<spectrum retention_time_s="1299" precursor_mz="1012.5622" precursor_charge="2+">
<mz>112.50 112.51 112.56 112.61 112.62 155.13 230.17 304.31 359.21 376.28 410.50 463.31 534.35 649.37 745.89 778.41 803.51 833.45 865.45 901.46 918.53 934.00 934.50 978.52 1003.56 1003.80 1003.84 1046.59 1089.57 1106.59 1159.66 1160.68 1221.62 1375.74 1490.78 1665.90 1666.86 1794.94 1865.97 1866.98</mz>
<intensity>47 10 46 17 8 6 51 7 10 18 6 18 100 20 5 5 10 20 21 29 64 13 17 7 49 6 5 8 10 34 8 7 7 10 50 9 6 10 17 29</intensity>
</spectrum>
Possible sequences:
1) [TMT6plex]-ESK[TMT6plex]DQLSEDASK[TMT6plex] [very strong, 99%]
Mods: a TMT 6/10/11-plex tag on the N-terminus, a TMT 6/10/11-plex tag on K3 and a TMT 6/10/11-plex tag on K12 | Formula: C77[13C]12H149N18[15N]3O31 | Precursor mass error: +2.8 ppm | Matched intensity: 65% | Residues whose order the peaks leave open: S2-K3
Matched peaks:
376.28,y1
463.31,y2
534.35,y3
649.37,y4
778.41,y5
865.45,y6
978.52,y7
1106.59,y8
1221.62,y9
1665.90,y11
833.45,y11++
359.21,b1
803.51,b3
918.53,b4
1046.59,b5
1159.66,b6
1375.74,b8
1490.78,b9
745.89,b9++
1089.57,y8-NH3
1003.56,p-H2O++
230.17,cleaved tag

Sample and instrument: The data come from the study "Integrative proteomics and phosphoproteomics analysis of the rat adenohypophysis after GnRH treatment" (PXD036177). Organism(s): Rattus norvegicus. Conditions of this sample: material: adenohypophysis; multiplexed conditions: negative control and GnRH (gonadorelin) treated. Proteolysis: trypsin. The instrument was Q Exactive HF, and the fragmentation method was HCD.